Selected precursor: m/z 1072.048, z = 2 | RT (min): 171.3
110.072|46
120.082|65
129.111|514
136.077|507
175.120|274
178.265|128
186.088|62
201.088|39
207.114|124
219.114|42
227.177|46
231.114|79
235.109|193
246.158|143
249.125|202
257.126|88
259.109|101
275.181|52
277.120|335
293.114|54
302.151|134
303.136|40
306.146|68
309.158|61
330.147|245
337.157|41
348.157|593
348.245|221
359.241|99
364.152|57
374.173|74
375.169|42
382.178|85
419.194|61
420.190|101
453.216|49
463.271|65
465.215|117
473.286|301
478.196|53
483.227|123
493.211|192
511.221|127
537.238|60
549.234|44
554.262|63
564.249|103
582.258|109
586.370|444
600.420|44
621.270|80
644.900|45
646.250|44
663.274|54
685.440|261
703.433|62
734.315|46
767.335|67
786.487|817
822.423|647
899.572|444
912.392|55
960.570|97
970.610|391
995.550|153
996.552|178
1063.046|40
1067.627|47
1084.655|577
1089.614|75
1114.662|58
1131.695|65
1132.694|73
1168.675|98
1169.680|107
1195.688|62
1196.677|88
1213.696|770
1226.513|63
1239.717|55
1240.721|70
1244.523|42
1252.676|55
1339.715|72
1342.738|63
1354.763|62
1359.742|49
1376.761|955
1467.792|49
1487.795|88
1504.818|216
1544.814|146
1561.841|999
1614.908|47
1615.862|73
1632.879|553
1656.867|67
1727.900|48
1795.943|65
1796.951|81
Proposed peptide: EFAYAGQYENAITVLNLAR
Probability: 99%
Chemical formula: C97H147N25O30
Bond coverage: 17 of 18
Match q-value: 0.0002
Species: Rhizobium etli
Stretches of unproven order: E1-F2
Labelled peaks:
mz,ion
175.120,y1
246.158,y2
359.241,y3
473.286,y4
586.370,y5
685.440,y6
786.487,y7
899.572,y8
970.610,y9
1084.655,y10
1213.696,y11
1376.761,y12
1504.818,y13
1561.841,y14
1632.879,y15
1795.943,y16
277.120,b2
348.157,b3
511.221,b4
582.258,b5
767.335,b7
1244.523,b11
1067.627,y10-NH3
1195.688,y11-H2O
1196.677,y11-NH3
1359.742,y12-NH3
1487.795,y13-NH3
1544.814,y14-NH3
1615.862,y15-NH3
259.109,b2-H2O
330.147,b3-H2O
493.211,b4-H2O
564.249,b5-H2O
621.270,b6-H2O
912.392,b8-H2O
1226.513,b11-H2O
249.125,a2
483.227,a4
554.262,a5
1063.046,parent-H2O++
186.088,int(GQ)
207.114,int(AY-CO)
219.114,int(FA)
235.109,int(AY)
257.126,int(AGQ)
293.114,int(YE)
306.146,int(AYA)
382.178,int(FAY)
420.190,int(YAGQ)
453.216,int(FAYA)
478.196,int(GQYE)
120.082,immonium F
136.077,immonium Y
1796.951,y16 isotope

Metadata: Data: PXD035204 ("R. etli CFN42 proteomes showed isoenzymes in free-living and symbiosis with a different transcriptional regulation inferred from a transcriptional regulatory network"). The sample material stems from Rhizobium etli CFN 42. Sample details: strain: CFN42; material: bacteroids from root nodules; setting: symbiosis with Phaseolus vulgaris; time: 18 days post-inoculation. Digest: trypsin. Acquisition: HCD on LTQ.